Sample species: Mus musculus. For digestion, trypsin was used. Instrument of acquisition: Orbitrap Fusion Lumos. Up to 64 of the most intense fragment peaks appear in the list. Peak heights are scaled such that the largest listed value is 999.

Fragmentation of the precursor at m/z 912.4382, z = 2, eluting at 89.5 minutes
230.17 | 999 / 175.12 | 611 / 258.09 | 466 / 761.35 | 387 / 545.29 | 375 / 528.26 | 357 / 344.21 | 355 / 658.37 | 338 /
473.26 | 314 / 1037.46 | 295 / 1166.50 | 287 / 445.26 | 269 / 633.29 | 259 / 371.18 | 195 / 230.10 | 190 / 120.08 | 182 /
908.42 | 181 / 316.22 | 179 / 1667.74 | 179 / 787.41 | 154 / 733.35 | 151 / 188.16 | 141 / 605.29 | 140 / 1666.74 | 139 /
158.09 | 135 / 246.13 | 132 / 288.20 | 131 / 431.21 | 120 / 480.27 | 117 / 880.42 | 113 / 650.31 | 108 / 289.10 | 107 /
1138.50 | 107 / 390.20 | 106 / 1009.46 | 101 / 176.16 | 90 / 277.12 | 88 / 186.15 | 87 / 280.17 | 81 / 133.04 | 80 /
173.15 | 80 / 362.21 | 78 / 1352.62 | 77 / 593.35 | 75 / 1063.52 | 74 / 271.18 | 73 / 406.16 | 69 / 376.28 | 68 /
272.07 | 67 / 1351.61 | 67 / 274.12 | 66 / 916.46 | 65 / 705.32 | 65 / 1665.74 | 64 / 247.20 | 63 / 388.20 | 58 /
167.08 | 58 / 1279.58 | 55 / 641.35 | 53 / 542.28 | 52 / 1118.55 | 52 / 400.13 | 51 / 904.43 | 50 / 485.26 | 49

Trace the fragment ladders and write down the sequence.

The precursor, m/z 912.4382 with charge state 2+, has neutral mass 1822.862 Da.

With water plus a proton (19.018) as the starting point, the y ladder from the C-terminus reads:
y1 175.12: +156.10 = R
y2 288.20: +113.08 = L/I
y4 545.29: +257.09 = a gap, perhaps C(+57.02) + P, or E + Q
y5 658.37: +113.08 = L/I
y6 787.41: +129.04 = E
y7 916.46: +129.05 = E
y8 1063.52: +147.06 = F
y10 1351.61: +288.09 = a gap, perhaps C(+57.02) + Q
Gap from the last y ion to MH+: 472.26 = a gap, perhaps D + Q, or E + N, or G + W, after taking off the terminal +229.16

b fragments, read from the N-terminus, starting with one proton (1.007):
b1 344.21: +343.20 = N with the terminal +229.16
b2 473.26: +129.05 = E
b3 633.29: +160.03 = C(+57.02)
b4 761.35: +128.06 = Q
b5 908.42: +147.07 = F
b6 1037.46: +129.04 = E
b7 1166.50: +129.04 = E
b8 1279.58: +113.08 = L/I

These steps get as far as [TMT6plex]-NEC[Carbamidomethyl]QFEEL[257.09 Da]LR, leaving the gaps open. L = Leu or Ile.

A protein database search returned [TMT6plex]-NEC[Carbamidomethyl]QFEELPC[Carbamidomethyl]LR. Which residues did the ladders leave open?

257.09 Da is PC[Carbamidomethyl], whose residues add up to 257.083.
Calculated mass 1822.854 Da; observed 1822.862 Da.

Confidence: 99%
Peak labels: y1 175.12 | y2 288.20 | y4 545.29 | y5 658.37 | y6 787.41 | y7 916.46 | y8 1063.52 | y10 1351.61 | b1 344.21 | b2 473.26 | b3 633.29 | b4 761.35 | b5 908.42 | b6 1037.46 | b7 1166.50 | b8 1279.58 | y1-NH3 158.09 | y2-NH3 271.18 | y3-NH3 431.21 | y4-NH3 528.26 | y5-NH3 641.35 | a1 316.22 | a2 445.26 | a3 605.29 | a4 733.35 | a5 880.42 | a6 1009.46 | a7 1138.50 | int(PC[Carbamidomethyl]-CO) 230.10 | int(C[Carbamidomethyl]L-CO) 246.13 | int(PC[Carbamidomethyl]) 258.09 | int(C[Carbamidomethyl]L) 274.12 | int(FE) 277.12 | int(C[Carbamidomethyl]Q) 289.10 | int(LPC[Carbamidomethyl]) 371.18 | int(FEE) 406.16 | immonium F 120.08 | immonium C(cam) 133.04 | tag ion 230.17 | y10 13C 1352.62